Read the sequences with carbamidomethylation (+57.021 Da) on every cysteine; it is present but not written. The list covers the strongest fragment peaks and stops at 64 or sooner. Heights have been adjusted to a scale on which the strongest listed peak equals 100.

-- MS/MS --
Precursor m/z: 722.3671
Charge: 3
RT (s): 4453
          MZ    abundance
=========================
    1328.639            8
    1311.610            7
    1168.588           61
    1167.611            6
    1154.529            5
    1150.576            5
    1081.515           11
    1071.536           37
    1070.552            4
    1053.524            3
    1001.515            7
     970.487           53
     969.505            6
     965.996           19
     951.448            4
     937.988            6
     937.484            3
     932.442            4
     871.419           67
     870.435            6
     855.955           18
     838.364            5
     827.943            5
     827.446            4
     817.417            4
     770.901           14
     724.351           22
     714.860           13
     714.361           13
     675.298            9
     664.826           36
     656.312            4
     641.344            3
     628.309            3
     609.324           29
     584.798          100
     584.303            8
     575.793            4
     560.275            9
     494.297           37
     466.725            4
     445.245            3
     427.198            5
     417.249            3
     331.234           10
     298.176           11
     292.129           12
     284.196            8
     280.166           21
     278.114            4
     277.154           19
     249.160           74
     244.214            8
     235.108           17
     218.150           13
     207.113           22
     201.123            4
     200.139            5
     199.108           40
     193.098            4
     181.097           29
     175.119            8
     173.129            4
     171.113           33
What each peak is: 175.12 y(1), 280.17 y(4)++, 817.42 y(6), 932.44 y(7), 466.73 y(7)++, 1328.64 y(11), 664.83 y(11)++, 714.36 y(12)++, 770.90 y(13)++, 827.45 y(14)++, 855.96 y(15)++, 937.48 y(16)++, 966.00 y(17)++, 1001.52 y(18)++, 235.11 b(2), 292.13 b(3), 1311.61 y(11)-NH3, 656.31 y(11)-NH3++, 207.11 a(2), 278.11 int(GYG), 284.20 int(GLL), 714.86 y(12)++ M+1, 827.94 y(14)++ M+1, 937.99 y(16)++ M+1
Proposed sequence: YAGYGLLVPALDDEELRDR (confidence 99%)
Mass error: -0.3 ppm | Matched intensity: 26% | Bonds covered: 12 of 18 | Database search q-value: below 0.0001 | Protein match: J domain-containing protein (EHI_200560, C4M3X2) | Species: Entamoeba histolytica

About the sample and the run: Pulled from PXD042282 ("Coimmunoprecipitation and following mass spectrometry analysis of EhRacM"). The sample comes from Entamoeba histolytica HM-1:IMSS. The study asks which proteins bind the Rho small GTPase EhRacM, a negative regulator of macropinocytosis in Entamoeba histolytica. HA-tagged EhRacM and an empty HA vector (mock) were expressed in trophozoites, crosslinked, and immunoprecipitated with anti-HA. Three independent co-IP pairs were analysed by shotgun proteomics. Experimental condition: strain: HM-1:IMSS; material: trophozoites; genotype: HA-EhRacM overexpression; treatment: DSP crosslinking; medium: BIS medium; extract: anti-HA co-immunoprecipitation eluate. Peptides were produced with trypsin as the protease. The data come from Orbitrap Fusion Lumos.